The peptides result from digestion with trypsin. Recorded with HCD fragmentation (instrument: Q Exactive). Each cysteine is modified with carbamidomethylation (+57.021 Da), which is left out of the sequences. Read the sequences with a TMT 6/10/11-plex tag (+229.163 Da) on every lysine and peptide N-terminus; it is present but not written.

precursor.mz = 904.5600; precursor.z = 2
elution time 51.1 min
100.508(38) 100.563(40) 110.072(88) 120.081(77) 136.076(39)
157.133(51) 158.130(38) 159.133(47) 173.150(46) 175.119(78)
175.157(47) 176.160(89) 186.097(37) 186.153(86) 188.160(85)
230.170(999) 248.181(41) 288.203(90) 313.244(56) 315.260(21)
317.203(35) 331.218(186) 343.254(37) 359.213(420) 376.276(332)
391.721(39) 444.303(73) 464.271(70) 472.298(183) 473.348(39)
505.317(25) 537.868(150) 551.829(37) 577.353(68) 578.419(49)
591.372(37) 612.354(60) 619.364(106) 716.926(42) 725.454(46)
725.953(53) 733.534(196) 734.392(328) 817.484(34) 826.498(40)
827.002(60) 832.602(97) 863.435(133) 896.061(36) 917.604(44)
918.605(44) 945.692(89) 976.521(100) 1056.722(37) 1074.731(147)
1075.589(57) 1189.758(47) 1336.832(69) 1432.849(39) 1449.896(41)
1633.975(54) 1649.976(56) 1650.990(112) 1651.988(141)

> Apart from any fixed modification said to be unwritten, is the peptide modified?
No reportable modification.

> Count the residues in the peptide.
9 amino acid residues.

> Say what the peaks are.
y1 +K 376.276
y2 +K 733.534
y3 +V 832.602
y4 +L 945.692
y4++ 473.348
y5 +E 1074.731
y5++ 537.868
y6 +D 1189.758
y7 +F 1336.832
y8++ +L 725.454
b1 +E 359.213
b2 +L 472.298
b3 +F 619.364
b4 +D 734.392
b5 +E 863.435
b6 +L 976.521
b7 +V 1075.589
b8 +K 1432.849
b8++ 716.926
y5-H2O 1056.722
a1 331.218
a2 444.303
a3 591.372
F immonium 120.081
intact tag 230.170
y8++ isotope 725.953

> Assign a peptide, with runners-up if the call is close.
  ELFDELVKK	very strong, 99%